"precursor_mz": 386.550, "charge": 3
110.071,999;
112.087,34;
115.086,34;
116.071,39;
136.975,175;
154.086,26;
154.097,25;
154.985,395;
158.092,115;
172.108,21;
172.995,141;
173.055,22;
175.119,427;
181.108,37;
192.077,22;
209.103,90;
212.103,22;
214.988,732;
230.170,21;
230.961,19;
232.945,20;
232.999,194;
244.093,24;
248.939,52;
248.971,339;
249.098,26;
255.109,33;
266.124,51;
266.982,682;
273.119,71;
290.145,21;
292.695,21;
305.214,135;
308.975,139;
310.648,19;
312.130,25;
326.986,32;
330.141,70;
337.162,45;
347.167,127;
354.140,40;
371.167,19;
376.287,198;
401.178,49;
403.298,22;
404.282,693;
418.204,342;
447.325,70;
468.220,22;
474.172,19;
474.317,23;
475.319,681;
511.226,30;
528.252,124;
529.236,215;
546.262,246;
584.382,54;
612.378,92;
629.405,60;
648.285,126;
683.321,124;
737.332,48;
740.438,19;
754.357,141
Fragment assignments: [(175.119, "y1"), (290.145, "y2"), (347.167, "y3"), (418.204, "y4"), (546.262, "y5"), (683.321, "y6"), (754.357, "y7"), (404.282, "b1"), (475.319, "b2"), (612.378, "b3"), (740.438, "b4"), (158.092, "y1-NH3"), (273.119, "y2-NH3"), (330.141, "y3-NH3"), (401.178, "y4-NH3"), (528.252, "y5-H2O"), (529.236, "y5-NH3"), (737.332, "y7-NH3"), (376.287, "a1"), (447.325, "a2"), (584.382, "a3"), (173.055, "internal-GD"), (181.108, "internal-AH-CO"), (209.103, "internal-AH"), (244.093, "internal-AGD"), (266.124, "internal-HQ"), (337.162, "internal-AHQ"), (110.071, "Imm-H"), (112.087, "Imm-R-NH3"), (305.214, "cleaved tag")]
Top hit: [+304.2071]-VAHQAGDR, probability 99%
Mods: a TMTpro tag on the N-terminus; Formula: C42[13C]7H81N15[15N]2O15; Theoretical neutral mass: 1156.6274 Da; Protein: Major vault protein (Mvp, Q9EQK5); Protein positions: 349-356; Species: Mus musculus; Order not shown by the fragments: none

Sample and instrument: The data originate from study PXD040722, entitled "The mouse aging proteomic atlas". Organism: Mus musculus. Digestion enzyme: trypsin. Acquisition was done on Orbitrap Fusion Lumos.